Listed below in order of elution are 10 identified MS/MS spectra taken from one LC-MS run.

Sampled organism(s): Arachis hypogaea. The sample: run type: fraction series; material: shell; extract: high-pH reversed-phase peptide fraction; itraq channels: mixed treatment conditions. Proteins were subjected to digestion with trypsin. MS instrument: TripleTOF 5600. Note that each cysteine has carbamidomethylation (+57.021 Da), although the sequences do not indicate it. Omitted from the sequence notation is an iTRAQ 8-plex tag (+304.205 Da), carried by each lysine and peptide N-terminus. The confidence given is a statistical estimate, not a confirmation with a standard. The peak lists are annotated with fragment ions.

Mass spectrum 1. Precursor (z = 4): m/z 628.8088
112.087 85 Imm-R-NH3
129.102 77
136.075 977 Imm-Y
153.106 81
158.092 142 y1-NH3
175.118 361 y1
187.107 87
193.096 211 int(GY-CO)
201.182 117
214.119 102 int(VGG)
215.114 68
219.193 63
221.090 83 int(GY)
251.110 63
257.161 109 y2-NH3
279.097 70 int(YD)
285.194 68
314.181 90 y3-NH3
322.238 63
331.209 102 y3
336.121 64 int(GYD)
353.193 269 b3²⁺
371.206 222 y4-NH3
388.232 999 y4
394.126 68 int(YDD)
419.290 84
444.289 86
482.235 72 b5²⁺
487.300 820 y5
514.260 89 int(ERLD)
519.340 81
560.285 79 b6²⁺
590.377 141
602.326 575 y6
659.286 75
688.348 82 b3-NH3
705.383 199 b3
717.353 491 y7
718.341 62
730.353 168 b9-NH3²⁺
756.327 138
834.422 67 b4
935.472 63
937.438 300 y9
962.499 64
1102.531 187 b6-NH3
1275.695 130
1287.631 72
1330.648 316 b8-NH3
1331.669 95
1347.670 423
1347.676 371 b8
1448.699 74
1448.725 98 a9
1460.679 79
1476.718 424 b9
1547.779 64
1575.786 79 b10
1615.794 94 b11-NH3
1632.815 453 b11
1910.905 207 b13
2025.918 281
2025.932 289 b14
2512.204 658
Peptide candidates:
1. REDEERLDEVGYDDVGGVR | 99%

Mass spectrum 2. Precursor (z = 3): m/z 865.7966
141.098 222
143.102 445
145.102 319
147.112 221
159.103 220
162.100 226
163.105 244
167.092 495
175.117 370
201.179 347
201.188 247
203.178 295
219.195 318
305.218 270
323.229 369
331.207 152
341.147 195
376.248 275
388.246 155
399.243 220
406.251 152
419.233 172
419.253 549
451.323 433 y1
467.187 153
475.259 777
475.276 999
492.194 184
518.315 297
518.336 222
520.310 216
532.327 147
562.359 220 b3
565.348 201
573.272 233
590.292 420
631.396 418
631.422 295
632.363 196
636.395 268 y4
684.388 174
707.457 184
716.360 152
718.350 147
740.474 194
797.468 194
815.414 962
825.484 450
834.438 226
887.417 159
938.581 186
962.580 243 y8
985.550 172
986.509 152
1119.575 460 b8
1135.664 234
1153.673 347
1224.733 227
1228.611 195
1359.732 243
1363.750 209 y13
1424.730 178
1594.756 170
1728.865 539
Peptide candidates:
1. TVGHAGYELGADASGVVAGGAK | 90%

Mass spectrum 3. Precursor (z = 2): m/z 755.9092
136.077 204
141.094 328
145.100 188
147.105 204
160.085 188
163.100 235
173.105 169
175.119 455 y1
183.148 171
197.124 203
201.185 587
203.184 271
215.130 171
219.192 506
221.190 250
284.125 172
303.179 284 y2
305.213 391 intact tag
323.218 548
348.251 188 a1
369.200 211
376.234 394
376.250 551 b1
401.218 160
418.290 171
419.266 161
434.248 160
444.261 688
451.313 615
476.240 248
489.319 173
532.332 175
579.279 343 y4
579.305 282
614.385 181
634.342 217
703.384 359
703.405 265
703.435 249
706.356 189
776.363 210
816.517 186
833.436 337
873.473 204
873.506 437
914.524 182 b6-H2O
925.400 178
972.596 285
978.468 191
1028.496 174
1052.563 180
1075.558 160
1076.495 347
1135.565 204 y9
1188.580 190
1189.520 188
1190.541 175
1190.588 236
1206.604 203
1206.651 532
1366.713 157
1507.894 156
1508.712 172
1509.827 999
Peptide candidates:
1. ALQLSDFEQR | 90%

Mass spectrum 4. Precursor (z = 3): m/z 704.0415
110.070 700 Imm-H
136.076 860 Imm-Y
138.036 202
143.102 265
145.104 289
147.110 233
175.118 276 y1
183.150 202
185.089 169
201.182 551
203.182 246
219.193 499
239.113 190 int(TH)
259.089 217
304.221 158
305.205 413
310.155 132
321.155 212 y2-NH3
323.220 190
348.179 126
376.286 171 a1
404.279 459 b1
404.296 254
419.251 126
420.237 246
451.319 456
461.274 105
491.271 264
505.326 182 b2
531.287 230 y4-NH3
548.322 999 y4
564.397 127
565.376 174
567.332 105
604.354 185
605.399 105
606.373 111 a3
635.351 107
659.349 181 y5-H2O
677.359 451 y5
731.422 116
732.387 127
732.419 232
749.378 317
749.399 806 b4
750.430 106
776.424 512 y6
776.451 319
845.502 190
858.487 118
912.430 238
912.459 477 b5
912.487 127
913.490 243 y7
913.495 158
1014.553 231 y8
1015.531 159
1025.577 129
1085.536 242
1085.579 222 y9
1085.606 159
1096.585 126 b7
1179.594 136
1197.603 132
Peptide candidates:
1. VTEDYIATHVEPIYR | 99%

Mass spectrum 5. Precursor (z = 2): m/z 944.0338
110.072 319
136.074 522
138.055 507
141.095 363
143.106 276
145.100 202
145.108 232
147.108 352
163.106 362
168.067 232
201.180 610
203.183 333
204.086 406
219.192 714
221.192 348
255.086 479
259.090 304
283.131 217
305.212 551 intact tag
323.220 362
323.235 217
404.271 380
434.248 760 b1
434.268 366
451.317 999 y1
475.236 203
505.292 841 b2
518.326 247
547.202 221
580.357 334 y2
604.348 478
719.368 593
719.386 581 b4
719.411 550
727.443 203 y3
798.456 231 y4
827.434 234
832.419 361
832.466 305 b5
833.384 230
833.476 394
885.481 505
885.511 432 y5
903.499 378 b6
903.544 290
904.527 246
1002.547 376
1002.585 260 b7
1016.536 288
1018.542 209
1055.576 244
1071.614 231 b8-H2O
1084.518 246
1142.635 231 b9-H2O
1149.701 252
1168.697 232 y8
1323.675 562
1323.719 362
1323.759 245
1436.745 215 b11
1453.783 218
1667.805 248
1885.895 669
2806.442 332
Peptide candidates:
1. EAVDIAVSAFEK | 99%

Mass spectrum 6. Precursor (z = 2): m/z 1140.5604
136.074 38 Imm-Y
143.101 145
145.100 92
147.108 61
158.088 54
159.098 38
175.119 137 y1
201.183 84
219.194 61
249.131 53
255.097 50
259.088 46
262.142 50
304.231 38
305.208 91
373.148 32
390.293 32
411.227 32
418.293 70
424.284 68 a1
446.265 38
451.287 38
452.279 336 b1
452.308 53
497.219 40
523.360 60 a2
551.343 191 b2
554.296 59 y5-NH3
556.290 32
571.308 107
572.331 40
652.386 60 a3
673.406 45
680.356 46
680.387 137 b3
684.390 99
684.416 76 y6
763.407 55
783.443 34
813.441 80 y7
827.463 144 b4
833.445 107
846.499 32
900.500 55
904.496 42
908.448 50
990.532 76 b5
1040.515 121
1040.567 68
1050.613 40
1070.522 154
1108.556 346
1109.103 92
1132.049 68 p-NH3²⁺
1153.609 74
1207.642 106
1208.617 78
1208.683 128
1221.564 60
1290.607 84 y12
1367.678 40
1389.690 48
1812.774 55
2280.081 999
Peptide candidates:
1. FVEFYGEGM[Oxidation]SELPLADR | 99%

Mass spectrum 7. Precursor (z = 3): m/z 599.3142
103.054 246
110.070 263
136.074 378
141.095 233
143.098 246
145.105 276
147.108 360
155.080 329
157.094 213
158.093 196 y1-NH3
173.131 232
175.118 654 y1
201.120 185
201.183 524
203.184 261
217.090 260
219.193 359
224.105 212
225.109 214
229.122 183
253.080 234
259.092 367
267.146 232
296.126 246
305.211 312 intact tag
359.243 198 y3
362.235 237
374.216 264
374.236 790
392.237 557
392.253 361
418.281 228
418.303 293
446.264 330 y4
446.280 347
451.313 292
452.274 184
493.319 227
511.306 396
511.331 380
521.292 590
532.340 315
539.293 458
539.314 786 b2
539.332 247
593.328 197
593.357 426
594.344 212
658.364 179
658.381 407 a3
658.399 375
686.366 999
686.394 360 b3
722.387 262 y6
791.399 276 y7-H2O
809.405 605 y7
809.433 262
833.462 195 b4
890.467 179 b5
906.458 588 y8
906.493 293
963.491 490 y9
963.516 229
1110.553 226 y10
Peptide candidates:
1. SFFFGPSEFSAIR | 99%

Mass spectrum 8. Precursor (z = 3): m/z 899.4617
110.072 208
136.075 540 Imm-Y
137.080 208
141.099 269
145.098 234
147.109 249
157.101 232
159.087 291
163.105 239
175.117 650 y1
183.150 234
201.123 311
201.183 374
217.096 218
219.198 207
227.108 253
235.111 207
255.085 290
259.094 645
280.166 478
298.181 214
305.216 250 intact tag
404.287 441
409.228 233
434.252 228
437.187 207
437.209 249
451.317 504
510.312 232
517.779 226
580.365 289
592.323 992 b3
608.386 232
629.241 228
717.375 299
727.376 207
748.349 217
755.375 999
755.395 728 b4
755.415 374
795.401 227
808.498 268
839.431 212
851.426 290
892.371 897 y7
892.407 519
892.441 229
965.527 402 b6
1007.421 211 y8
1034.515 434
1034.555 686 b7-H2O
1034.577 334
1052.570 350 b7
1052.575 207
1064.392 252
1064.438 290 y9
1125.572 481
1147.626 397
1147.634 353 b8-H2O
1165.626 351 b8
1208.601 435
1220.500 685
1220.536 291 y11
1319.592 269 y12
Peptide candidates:
1. ASEYPLSIVLVGVGDGPWDMMR | 99%

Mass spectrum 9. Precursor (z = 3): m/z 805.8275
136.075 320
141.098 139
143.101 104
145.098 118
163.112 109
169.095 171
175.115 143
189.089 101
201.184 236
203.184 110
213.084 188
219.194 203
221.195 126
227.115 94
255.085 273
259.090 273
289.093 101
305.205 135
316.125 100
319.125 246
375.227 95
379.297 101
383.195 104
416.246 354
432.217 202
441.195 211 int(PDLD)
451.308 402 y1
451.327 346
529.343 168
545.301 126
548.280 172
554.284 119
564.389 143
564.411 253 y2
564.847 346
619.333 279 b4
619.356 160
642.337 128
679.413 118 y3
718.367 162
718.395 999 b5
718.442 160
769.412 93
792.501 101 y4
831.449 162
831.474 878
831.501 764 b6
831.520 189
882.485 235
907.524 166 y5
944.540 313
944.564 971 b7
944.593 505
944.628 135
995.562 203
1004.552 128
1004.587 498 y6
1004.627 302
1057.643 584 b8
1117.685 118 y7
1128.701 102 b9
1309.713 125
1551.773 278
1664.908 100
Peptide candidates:
1. GADAVLLIAAVLPDLDIK | 99%

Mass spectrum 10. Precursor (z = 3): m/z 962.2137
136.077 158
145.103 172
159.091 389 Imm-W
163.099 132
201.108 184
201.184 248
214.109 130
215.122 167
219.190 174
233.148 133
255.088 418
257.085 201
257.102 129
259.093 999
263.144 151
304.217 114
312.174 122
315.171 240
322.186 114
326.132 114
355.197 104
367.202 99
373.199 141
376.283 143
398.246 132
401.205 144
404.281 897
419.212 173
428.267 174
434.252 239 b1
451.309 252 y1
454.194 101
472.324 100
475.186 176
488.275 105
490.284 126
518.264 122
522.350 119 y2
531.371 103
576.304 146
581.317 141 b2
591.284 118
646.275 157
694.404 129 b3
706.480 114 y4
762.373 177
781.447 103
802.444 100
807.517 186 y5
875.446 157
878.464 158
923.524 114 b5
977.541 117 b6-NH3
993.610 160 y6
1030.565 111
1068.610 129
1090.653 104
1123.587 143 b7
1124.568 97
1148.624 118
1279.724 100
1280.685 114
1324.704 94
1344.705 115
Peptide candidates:
1. EFITQAEVGVGLETLWTALAK | 90%